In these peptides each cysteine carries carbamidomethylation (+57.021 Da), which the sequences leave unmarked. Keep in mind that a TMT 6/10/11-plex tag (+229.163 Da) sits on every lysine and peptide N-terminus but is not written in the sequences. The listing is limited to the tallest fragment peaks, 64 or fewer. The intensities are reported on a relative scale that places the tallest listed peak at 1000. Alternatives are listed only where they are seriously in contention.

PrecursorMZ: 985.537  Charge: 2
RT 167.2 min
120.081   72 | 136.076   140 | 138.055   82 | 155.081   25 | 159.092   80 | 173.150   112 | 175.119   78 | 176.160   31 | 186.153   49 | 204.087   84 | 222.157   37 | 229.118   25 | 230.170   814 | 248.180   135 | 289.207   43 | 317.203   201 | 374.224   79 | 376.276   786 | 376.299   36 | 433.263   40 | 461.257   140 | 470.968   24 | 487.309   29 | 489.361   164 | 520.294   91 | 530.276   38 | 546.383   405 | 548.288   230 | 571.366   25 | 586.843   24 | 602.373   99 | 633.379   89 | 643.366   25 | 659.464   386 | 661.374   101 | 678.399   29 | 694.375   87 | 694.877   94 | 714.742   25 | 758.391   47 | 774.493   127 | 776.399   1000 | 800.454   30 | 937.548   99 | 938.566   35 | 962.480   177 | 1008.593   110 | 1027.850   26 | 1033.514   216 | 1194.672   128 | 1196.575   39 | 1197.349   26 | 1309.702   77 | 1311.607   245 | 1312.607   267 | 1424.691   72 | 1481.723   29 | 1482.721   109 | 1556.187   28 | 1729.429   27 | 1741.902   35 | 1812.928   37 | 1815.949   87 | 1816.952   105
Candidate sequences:
* SGSSLDWAYDLGIK, 99%
Calculated monoisotopic mass: 1969.0562 Da
Intensity explained: 79%
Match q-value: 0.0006
Source protein: Mast cell carboxypeptidase A (CPA3, P15088)
Location: 359-372
Species: Homo sapiens
Measured neutral mass: 1969.059 Da
Specificity: one end was not made by the enzyme
Peak annotations: 776.399 = b6, 230.170 = tag ion, 376.276 = y1, 546.383 = y3, 659.464 = y4, 1312.607 = b10 M+1, 1311.607 = b10, 548.288 = b4, 1033.514 = b8, 317.203 = b1, 962.480 = b7, 489.361 = y2, 136.076 = Y immonium, 461.257 = b3, 1194.672 = y8, 774.493 = y5, 1008.593 = y7, 661.374 = b5, 937.548 = y6, 520.294 = a4, 633.379 = a5, 159.092 = W immonium, 374.224 = b2, 1309.702 = y9, 1424.691 = b11, 758.391 = b6-H2O, 289.207 = a1, 433.263 = a3, 1196.575 = b9, 530.276 = b4-H2O, 1481.723 = b12, 643.366 = b5-H2O, 229.118 = int(LD)

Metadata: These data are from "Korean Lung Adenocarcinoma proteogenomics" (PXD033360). Sample from Homo sapiens. Sample conditions: material: lung tissue; clinical group: never-smoker lung adenocarcinoma without EGFR or ALK alteration; extract: tryptic peptides, high-pH reversed-phase fraction, global proteome; fraction: 3. The proteins were cleaved with trypsin. Setup: Q Exactive, HCD.